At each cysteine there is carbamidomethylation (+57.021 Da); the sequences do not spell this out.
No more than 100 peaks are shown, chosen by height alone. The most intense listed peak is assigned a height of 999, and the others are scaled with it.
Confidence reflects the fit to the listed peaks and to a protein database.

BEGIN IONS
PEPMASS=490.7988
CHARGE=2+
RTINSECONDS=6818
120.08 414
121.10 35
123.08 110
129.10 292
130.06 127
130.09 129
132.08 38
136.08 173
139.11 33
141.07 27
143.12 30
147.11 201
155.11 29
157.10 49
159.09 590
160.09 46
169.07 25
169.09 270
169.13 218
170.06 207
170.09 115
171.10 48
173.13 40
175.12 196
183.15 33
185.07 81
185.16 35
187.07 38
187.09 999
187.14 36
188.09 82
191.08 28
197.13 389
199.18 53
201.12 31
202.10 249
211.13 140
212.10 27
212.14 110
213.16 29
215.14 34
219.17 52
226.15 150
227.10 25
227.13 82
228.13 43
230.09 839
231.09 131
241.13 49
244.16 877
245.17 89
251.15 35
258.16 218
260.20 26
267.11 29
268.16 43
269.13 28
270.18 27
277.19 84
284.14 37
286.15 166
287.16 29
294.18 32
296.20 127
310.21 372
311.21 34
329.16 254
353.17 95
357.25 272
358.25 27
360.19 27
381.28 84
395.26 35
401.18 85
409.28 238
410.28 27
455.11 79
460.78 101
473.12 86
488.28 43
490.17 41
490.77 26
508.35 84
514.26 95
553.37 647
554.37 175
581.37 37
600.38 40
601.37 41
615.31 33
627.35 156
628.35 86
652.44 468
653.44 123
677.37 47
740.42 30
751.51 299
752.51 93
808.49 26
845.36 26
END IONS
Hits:
#1 [+43.0058]-WVVPVLPK (confidence 99%)
Modifications: carbamylation on the N-terminus
Chemical formula: C49H77N11O10
Precursor mass error: -2.5 ppm
Precursor neutral mass: 979.583 Da
Explained peaks: 129.10 y1-H2O, 130.09 y1-NH3, 147.11 y1, 159.09 immonium W, 160.09 immonium W 13C, 202.10 a1, 226.15 y2-H2O, 230.09 b1, 231.09 b1 13C, 244.16 y2, 245.17 y2 13C, 277.19 y5 2+, 296.20 internal-VVP, 310.21 internal-PVL, 311.21 internal-PVL 13C, 329.16 b2, 357.25 y3, 358.25 y3 13C, 395.26 internal-VVPV, 409.28 internal-VPVL, 410.28 internal-VPVL 13C, 553.37 y5, 554.37 y5 13C, 652.44 y6, 653.44 y6 13C, 751.51 y7, 752.51 y7 13C

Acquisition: The sample material stems from Homo sapiens. Sample details: run type: fraction series; strain: HEK293; material: cells; dose: 1 mg peptide; fraction: 04. Cleavage enzyme: trypsin. MS/MS fragmentation: HCD.